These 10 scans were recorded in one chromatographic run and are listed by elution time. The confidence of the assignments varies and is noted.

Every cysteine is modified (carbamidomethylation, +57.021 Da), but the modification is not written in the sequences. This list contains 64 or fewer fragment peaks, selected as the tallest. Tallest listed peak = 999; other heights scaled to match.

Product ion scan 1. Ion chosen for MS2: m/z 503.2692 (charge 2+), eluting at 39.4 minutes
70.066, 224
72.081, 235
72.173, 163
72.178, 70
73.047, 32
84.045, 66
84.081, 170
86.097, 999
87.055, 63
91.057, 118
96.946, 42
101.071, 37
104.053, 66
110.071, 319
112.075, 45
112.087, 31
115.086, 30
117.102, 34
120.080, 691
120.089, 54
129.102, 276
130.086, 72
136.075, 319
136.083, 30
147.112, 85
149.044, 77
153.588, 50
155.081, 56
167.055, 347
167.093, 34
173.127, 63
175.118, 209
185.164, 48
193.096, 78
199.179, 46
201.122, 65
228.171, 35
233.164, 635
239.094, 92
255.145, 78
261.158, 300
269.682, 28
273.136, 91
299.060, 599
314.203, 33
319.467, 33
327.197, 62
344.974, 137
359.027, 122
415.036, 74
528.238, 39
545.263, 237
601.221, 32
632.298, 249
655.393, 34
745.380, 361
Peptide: none found

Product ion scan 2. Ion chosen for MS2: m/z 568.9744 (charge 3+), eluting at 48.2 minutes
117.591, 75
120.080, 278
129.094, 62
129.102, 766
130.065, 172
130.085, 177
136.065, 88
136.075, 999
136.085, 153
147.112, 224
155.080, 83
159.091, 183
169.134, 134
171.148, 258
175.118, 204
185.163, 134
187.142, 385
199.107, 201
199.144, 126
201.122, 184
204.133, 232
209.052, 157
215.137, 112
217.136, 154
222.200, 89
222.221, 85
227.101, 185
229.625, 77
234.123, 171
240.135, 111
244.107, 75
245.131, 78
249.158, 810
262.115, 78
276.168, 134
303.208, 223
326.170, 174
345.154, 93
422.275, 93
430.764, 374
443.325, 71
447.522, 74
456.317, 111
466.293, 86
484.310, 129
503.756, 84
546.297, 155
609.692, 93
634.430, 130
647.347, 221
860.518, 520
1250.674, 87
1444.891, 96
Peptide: VVEKETSATLTGWVGK - 0.90
Elemental formula: C76H125N19O25 | Cleavages seen: 6 of 15 | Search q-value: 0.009
What each peak is:
117.591, 75 "?"
120.080, 278 "?"
129.094, 62 "?"
129.102, 766 "y1-H2O"
130.065, 172 "?"
130.085, 177 "y1-NH3"
136.065, 88 "?"
136.075, 999 "?"
136.085, 153 "?"
147.112, 224 "y1"
155.080, 83 "?"
159.091, 183 "imm(W)"
169.134, 134 "?"
171.148, 258 "a2"
175.118, 204 "?"
185.163, 134 "?"
187.142, 385 "?"
199.107, 201 "?"
199.144, 126 "b2"
201.122, 184 "?"
204.133, 232 "y2"
209.052, 157 "?"
215.137, 112 "?"
217.136, 154 "?"
222.200, 89 "?"
222.221, 85 "?"
227.101, 185 "?"
229.625, 77 "?"
234.123, 171 "?"
240.135, 111 "?"
244.107, 75 "?"
245.131, 78 "?"
249.158, 810 "?"
262.115, 78 "?"
276.168, 134 "?"
303.208, 223 "y3"
326.170, 174 "?"
345.154, 93 "?"
422.275, 93 "?"
430.764, 374 "?"
443.325, 71 "?"
447.522, 74 "?"
456.317, 111 "?"
466.293, 86 "?"
484.310, 129 "?"
503.756, 84 "?"
546.297, 155 "y5"
609.692, 93 "?"
634.430, 130 "?"
647.347, 221 "y6"
860.518, 520 "?"
1250.674, 87 "?"
1444.891, 96 "?"

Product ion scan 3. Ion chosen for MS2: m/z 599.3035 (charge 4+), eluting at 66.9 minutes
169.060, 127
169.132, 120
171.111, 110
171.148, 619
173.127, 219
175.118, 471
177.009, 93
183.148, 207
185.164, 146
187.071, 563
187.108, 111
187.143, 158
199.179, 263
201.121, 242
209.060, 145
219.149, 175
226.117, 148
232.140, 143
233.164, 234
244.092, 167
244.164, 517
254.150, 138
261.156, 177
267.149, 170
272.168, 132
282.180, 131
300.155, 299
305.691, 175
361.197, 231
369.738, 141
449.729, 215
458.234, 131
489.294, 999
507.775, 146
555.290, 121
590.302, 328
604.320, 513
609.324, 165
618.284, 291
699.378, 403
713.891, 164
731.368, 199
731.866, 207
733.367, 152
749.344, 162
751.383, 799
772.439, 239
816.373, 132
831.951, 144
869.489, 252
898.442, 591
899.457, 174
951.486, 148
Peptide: none found

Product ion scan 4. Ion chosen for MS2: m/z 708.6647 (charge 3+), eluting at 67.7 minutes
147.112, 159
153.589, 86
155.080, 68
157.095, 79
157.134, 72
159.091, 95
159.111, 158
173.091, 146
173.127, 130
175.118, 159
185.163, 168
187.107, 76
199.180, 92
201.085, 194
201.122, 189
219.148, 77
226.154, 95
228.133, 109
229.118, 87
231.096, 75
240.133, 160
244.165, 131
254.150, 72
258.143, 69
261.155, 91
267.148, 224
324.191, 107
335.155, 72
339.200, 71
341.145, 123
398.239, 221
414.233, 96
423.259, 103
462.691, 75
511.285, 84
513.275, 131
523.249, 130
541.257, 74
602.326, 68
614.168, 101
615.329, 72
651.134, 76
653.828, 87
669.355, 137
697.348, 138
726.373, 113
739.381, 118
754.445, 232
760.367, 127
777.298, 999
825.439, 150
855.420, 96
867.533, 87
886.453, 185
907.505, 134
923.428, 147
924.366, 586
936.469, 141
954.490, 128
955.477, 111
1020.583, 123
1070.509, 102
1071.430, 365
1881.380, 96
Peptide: unassigned

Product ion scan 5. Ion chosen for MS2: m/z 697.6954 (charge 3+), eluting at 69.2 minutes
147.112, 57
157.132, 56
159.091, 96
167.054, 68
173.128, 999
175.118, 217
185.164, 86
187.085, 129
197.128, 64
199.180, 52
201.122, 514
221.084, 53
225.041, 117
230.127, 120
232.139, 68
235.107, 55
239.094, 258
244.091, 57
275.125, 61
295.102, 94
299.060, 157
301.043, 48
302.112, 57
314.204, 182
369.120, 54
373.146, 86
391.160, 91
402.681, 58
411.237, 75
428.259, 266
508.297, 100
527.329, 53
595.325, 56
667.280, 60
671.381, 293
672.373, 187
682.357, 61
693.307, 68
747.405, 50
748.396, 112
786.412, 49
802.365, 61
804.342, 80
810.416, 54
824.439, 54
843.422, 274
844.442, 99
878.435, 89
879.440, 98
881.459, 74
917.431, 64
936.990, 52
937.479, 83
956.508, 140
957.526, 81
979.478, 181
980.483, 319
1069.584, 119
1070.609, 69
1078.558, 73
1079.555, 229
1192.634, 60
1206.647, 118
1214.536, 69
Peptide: no confident match

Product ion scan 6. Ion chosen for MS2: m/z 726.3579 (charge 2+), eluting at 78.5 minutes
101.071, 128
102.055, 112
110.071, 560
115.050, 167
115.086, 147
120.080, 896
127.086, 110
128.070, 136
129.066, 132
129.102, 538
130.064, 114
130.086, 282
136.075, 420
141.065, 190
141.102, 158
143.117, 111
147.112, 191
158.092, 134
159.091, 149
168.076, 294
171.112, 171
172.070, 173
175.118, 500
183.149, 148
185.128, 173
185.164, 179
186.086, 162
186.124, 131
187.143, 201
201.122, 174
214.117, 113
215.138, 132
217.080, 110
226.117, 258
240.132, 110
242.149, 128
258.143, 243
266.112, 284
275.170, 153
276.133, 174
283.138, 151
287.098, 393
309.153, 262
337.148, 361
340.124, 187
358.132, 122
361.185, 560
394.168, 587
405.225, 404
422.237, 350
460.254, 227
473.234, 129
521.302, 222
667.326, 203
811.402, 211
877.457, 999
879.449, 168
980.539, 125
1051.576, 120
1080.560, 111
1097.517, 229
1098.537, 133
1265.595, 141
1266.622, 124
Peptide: no confident match

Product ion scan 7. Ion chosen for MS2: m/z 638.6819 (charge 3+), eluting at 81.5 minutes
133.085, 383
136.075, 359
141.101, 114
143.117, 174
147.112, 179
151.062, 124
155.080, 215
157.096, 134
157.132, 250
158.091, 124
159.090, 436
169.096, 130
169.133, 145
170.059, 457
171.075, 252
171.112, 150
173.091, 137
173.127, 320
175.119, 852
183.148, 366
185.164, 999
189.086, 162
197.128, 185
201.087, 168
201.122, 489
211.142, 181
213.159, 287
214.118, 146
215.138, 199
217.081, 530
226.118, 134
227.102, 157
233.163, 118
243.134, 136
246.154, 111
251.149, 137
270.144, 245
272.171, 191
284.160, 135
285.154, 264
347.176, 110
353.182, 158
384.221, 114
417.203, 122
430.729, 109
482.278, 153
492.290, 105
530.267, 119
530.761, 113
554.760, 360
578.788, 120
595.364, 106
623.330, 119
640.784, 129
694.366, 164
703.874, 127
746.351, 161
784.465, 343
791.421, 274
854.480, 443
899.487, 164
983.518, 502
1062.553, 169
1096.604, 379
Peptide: unassigned

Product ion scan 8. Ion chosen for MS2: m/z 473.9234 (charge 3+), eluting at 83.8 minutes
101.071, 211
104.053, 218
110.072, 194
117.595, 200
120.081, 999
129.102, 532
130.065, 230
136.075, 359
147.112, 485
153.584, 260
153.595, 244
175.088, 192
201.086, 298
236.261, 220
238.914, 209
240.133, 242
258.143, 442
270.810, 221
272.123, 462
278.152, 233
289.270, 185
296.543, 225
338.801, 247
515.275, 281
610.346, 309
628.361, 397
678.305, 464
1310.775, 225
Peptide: unassigned

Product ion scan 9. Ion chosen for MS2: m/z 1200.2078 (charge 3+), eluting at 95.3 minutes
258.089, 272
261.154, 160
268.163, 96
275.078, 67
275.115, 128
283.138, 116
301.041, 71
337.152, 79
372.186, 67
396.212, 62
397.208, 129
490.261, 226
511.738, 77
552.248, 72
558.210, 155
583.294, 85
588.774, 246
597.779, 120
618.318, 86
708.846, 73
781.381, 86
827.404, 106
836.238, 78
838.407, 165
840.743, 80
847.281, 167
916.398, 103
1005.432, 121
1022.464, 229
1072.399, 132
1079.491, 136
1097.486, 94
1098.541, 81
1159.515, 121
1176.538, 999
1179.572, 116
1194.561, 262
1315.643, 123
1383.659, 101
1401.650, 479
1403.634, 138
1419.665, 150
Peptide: unassigned

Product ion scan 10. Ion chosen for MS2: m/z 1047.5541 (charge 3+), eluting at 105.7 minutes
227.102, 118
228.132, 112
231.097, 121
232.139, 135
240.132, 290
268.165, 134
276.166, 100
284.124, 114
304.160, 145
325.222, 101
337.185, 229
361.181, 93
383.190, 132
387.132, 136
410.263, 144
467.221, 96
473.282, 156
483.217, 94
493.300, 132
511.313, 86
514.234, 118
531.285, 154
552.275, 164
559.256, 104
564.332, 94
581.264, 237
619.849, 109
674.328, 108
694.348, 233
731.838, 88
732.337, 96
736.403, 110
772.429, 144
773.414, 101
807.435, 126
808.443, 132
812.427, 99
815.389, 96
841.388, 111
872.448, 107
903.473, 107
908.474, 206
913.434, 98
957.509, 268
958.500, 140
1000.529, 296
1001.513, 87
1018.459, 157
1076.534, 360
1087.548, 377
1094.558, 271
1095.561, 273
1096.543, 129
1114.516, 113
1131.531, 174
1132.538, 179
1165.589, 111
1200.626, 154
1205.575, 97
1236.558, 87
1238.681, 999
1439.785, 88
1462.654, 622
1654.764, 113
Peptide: unknown

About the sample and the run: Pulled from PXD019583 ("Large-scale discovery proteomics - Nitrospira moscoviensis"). Species sampled: Nitrospira moscoviensis. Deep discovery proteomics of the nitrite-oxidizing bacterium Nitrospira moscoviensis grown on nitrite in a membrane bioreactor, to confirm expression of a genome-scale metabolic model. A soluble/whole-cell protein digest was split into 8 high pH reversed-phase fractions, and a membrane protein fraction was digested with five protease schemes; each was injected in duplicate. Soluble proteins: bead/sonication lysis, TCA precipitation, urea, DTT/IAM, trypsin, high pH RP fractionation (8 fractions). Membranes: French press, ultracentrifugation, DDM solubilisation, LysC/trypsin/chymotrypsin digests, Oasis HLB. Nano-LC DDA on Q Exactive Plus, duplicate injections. Sample conditions: run type: fraction series; strain: M-1; genome: NZ_CP011801.1; material: cells; medium: NOB mineral salts medium with nitrite; setting: membrane bioreactor, steady state; extract: soluble protein fraction, high pH reversed-phase fractionated; fraction: high pH fraction 6. Digestion was done with trypsin.